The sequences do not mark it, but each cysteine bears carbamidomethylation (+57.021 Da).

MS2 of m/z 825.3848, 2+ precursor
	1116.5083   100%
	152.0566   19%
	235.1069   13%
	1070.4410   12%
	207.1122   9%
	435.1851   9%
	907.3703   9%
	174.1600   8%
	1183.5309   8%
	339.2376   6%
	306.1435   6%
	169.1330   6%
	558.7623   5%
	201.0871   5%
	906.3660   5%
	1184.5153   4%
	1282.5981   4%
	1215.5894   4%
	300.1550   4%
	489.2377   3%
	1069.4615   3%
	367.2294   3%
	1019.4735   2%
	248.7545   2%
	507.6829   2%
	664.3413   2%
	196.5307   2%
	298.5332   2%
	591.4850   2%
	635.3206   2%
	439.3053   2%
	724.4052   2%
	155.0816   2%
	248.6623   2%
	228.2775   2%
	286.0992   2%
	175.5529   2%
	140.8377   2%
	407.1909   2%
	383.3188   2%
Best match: AYAEVPTYCYVTGR - 0.90
Error: -0.3 ppm; Share of listed intensity explained: 56%; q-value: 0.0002; Source protein: Acetyl-CoA carboxylase (pod-2, H2L0M0); Precursor neutral mass: 1648.755 Da
Matched peaks:
mz,ion
201.09,AE internal
207.11,a2
235.11,b2
300.16,AEV internal
306.14,b3
407.19,a4
435.19,b4
558.76,y9++
1116.51,y9
1215.59,y10

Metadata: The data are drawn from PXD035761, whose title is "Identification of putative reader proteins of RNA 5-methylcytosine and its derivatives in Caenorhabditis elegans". The sample was sourced from Caenorhabditis elegans. Recorded for this sample: material: whole worm lysate, RNA bait pulldown; time: gravid adult; medium: NGM plates with E. coli HB101. For digestion, trypsin was used. Measured on Q Exactive. Note that fragments of known charge are reported as if singly charged.